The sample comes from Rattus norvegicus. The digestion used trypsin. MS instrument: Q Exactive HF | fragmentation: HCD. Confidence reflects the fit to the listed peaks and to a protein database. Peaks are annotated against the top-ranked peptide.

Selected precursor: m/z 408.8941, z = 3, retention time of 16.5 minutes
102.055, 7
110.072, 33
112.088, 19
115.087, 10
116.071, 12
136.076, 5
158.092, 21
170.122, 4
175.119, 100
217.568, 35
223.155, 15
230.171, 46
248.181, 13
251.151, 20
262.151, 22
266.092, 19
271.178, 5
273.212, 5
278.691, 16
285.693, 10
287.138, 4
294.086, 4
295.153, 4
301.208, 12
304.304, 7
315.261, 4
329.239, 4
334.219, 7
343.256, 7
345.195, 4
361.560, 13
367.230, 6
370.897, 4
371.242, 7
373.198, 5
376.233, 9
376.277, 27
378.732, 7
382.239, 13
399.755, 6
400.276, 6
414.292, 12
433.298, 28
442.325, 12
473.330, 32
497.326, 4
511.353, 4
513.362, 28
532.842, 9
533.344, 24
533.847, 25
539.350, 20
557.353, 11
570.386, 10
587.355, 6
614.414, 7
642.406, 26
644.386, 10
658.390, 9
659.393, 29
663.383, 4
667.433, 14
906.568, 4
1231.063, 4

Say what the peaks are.
* 175.119 = y1 +R
* 262.151 = y2 +S
* 301.208 = b1 +[+229.1629]-A
* 414.292 = b2 +L
* 513.362 = b3 +V
* 570.386 = b4 +G
* 158.092 = y1-NH3
* 273.212 = a1
* 112.088 = immonium R-NH3
* 230.171 = intact tag

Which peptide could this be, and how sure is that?
[+229.1629]-ALVGDFMSR
Estimated confidence: very high, 98%
Alternative assignments: none

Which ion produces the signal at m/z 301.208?
The ion b1 gives the peak at m/z 301.208; it corresponds to the first residue (A), charge 1+.

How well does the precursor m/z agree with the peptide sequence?
A theoretical m/z of 408.8918 puts the error at +5.7 ppm.

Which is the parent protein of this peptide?
General transcription factor 3C polypeptide 1 (Gtf3c1, Q63505), residues 1338 to 1346.